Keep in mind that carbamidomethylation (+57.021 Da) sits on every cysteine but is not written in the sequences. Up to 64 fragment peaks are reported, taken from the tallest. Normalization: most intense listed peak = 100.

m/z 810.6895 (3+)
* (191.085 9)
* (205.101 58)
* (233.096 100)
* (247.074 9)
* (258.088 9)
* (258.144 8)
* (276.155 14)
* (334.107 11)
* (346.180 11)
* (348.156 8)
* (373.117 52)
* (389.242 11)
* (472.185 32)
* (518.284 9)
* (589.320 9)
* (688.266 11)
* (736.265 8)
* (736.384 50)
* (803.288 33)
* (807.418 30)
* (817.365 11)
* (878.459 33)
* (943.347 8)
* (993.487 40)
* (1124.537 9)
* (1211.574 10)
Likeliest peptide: TMIPCDVTDDASMDAAFAEIEK
Confidence: very strong, 99%
Modifications: only the fixed ones | Calculated mass: 2429.0437 Da | Mass error: +1.2 ppm | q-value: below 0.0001 | Protein's organism: Caulobacter vibrioides | Observed mass: 2429.047 Da | Residues whose order the peaks leave open: T1-M2, P4-V7, T8-A11, E21-K22
Peaks accounted for: y2 +EK = 276.16 | y3 +I = 389.24 | y4 +E = 518.28 | y5 +A = 589.32 | y6 +F = 736.38 | y7 +A = 807.42 | y8 +A = 878.46 | y9 +D = 993.49 | y10 +M = 1124.54 | y11 +S = 1211.57 | b2 +TM = 233.10 | b3 +I = 346.18 | b7 = 817.37 | y2-H2O = 258.14 | a2 = 205.10 | int. MD = 247.07 | int. SMD = 334.11 | int. FAE = 348.16 | int. PCD = 373.12 | int. PCDV = 472.19 | int. PCDVTD = 688.27

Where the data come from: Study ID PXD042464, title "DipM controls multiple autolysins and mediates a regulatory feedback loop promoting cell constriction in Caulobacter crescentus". The sample originates from Caulobacter vibrioides. Conditions of this sample: strain: NA1000 derivative; material: cells; extract: anti-FLAG co-immunoprecipitation after formaldehyde crosslinking. Proteolysis was carried out with trypsin. How were the spectra acquired? On Q Exactive Plus, using HCD.